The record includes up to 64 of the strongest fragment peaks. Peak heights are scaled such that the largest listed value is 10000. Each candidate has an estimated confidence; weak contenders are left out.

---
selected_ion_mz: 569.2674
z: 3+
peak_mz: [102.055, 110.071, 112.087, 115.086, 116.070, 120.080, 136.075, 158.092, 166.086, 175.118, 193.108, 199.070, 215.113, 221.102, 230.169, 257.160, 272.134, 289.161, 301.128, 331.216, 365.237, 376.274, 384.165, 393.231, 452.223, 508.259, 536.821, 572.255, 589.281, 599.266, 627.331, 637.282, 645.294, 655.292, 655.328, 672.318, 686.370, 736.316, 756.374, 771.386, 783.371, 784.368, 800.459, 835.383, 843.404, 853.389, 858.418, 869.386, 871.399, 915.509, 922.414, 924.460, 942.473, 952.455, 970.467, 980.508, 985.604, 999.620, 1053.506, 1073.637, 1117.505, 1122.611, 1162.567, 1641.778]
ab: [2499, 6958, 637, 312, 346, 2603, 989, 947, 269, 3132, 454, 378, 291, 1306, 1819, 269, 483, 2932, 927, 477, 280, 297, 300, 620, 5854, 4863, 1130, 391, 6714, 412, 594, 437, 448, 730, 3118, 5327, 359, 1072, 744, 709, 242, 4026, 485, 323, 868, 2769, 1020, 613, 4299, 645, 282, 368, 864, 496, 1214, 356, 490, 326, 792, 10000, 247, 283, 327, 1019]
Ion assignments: 175.118 y1, 289.161 y3, 452.223 y4, 589.281 y5, 736.316 y6, 835.383 y7, 922.414 y8, 393.231 b1, 508.259 b2, 655.328 b3, 784.368 b4, 871.399 b5, 970.467 b6, 1117.505 b7, 158.092 y1-NH3, 215.113 y2-NH3, 272.134 y3-NH3, 572.255 y5-NH3, 672.318 y6-CH4SO, 771.386 y7-CH4SO, 858.418 y8-CH4SO, 853.389 b5-H2O, 952.455 b6-H2O, 1053.506 b7-CH4SO, 365.237 a1, 627.331 a3, 756.374 a4, 843.404 a5, 942.473 a6, 301.128 HY internal, 102.055 imm(E), 110.071 imm(H), 112.087 imm(R-NH3), 120.080 imm(F), 136.075 imm(Y), 230.169 tag ion
Ranked matches:
  (tmt)-YDFESVM(ox)HYGGR [99%]
Modified residues: a TMT 6/10/11-plex tag on the N-terminus and oxidation on M7
Formula: C73[13C]4H109N18[15N]O23S
Precursor mass error: +2.0 ppm
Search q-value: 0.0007
Protein's organism: Nematostella vectensis
Precursor neutral mass: 1704.780 Da
Order taken from the database: none

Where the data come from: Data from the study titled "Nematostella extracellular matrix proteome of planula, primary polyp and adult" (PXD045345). The specimen is from Nematostella vectensis. Conditions of this sample: material: decellularized mesoglea (extracellular matrix). The proteins had been digested by trypsin. What were the spectra measured on? Q Exactive.